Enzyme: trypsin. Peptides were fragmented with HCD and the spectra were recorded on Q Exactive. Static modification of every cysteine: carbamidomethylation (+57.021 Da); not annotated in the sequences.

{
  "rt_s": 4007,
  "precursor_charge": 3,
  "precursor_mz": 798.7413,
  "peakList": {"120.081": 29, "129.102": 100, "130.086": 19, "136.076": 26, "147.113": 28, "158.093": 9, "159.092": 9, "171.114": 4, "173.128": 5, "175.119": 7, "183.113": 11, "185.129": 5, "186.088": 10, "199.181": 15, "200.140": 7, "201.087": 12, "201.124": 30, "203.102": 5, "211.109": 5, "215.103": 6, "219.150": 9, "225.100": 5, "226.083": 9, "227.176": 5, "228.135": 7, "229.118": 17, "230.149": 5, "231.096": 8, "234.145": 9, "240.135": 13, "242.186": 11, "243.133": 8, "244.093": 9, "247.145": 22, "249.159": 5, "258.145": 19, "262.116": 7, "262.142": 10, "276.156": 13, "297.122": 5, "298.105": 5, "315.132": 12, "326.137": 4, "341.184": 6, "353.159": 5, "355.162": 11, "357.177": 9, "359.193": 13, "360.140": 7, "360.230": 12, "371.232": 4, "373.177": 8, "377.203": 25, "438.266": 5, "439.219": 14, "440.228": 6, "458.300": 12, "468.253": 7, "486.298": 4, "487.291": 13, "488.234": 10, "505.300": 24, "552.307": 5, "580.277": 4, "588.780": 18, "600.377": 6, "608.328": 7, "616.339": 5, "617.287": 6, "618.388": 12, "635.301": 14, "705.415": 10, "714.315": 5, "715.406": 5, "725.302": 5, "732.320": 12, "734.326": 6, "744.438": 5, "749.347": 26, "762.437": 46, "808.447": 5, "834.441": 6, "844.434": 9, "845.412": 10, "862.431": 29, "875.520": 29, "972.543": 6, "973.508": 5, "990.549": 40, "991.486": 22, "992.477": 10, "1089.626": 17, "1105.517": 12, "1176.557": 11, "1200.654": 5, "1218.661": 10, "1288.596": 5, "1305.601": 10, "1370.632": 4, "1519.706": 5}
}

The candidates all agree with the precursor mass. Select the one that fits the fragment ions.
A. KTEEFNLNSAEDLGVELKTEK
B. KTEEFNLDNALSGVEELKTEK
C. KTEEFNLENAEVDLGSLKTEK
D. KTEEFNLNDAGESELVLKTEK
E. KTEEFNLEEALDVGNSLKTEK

Best fit: C
A count of matched b and y ions gives 11 for A, 11 for B, 24 for C, 11 for D and 14 for E.

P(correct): 0.99
Assignments:
immonium F	120.08
y1-H2O	129.10
y1-NH3	130.09
y1	147.11
int NA-CO	158.09
int LG	171.11
int SL-CO	173.13
int SL-H2O	183.11
int NA	186.09
int NL-CO	200.14
int AE	201.09
int SL	201.12
int TE-CO	203.10
int EV-H2O	211.11
int VD	215.10
int EN-H2O	226.08
int NL	228.14
int EV	229.12
b2	230.15
int TE	231.10
int LK	242.19
int LE	243.13
int EN	244.09
y2-H2O	258.15
y2	276.16
int ENA-H2O	297.12
int ENA	315.13
b3-H2O	341.18
int NLE	357.18
b3	359.19
int TEE	360.14
int LGSL	371.23
y3	377.20
y8++	438.27
y4-H2O	487.29
b4	488.23
y4	505.30
b10++	588.78
y5-H2O	600.38
b5-H2O	617.29
y5	618.39
b5	635.30
y6	705.42
b6-NH3	732.32
b6	749.35
y7	762.44
a7	834.44
b15++	845.41
b7	862.43
y8	875.52
y9-H2O	972.54
y9	990.55
y10	1089.63
b9	1105.52
b10	1176.56
y11-H2O	1200.65
y11	1218.66
b11	1305.60
b13	1519.71